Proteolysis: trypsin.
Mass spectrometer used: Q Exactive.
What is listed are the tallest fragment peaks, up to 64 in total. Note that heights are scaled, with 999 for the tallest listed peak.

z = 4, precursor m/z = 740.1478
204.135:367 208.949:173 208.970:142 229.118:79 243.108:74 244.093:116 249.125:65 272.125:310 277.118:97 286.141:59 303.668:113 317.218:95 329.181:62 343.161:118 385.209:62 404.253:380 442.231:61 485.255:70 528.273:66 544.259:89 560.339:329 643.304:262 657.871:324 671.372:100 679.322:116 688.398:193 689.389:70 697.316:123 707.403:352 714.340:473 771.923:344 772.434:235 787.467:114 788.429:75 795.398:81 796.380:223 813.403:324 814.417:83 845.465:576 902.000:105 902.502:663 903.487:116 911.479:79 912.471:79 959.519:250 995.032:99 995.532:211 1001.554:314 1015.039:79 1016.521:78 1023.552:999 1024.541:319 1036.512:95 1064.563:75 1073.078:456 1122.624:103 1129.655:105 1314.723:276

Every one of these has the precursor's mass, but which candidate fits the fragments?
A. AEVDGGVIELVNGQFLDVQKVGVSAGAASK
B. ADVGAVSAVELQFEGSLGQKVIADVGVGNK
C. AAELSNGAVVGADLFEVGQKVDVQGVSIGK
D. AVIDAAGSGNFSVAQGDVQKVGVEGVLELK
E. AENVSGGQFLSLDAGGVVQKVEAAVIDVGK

C
b and y ions that find a matching peak: 0 for A, 2 for B, 27 for C, 2 for D and 1 for E.

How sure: firm, 99%
Assignments: y(2)+ at 204.135; DL internal at 229.118; NGA internal at 243.108; GAD internal at 244.093; FE-CO internal at 249.125; b(3)+ at 272.125; FE internal at 277.118; EVG internal at 286.141; y(3)+ at 317.218; DVQ internal at 343.161; b(4)+ at 385.209; y(4)+ at 404.253; VDVQ internal at 442.231; y(6)+ at 560.339; b(7)+ at 643.304; y(13)++ at 657.871; y(7)-NH3+ at 671.372; y(7)+ at 688.398; b(8)-NH3+ at 697.316; y(14)++ at 707.403; b(8)+ at 714.340; y(15)++ at 771.923; y(23)+++ at 772.434; y(8)+ at 787.467; b(9)-H2O+ at 795.398; b(9)-NH3+ at 796.380; b(9)+ at 813.403; y(16)++ at 845.465; y(17)++ at 902.000; y(9)+ at 902.502; b(10)+ at 912.471; y(18)++ at 959.519; y(19)++ at 995.032; y(19)++ isotope at 995.532; y(10)+ at 1001.554; y(20)-NH3++ at 1015.039; y(20)++ at 1023.552; y(21)-NH3++ at 1064.563; y(21)++ at 1073.078; y(22)++ at 1122.624; y(11)+ at 1129.655; y(13)+ at 1314.723